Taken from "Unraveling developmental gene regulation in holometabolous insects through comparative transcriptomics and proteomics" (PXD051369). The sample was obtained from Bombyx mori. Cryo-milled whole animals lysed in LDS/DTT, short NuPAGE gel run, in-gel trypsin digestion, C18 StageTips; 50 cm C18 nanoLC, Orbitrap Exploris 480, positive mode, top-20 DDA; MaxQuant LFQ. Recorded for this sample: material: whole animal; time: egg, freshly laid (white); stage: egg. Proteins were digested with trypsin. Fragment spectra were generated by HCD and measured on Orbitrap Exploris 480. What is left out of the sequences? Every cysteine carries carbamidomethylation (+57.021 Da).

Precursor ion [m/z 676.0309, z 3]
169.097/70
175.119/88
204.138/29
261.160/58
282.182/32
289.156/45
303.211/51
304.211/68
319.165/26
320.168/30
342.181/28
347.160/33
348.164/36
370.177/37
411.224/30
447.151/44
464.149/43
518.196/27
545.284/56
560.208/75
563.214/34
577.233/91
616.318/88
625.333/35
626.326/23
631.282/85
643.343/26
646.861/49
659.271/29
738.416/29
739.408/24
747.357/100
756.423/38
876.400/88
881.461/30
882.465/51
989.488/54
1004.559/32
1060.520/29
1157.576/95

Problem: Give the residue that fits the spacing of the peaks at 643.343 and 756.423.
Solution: A gap of 113.080 fits leucine or isoleucine (L/I), residue mass 113.084.

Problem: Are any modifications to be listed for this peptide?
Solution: No modifications to list.

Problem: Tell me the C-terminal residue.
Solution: Arginine (R).

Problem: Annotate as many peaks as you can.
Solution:
m/z 175.119: y1
m/z 545.284: y4
m/z 616.318: y5
m/z 747.357: y6
m/z 876.400: y7
m/z 989.488: y8
m/z 1060.520: y9
m/z 1157.576: y10
m/z 643.343: b6
m/z 756.423: b7
m/z 625.333: b6-H2O
m/z 738.416: b7-H2O
m/z 282.182: int(IPA)
m/z 411.224: int(PALE)

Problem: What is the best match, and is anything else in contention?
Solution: ISNVQTIIPALEMANQQR
Estimated probability: 99%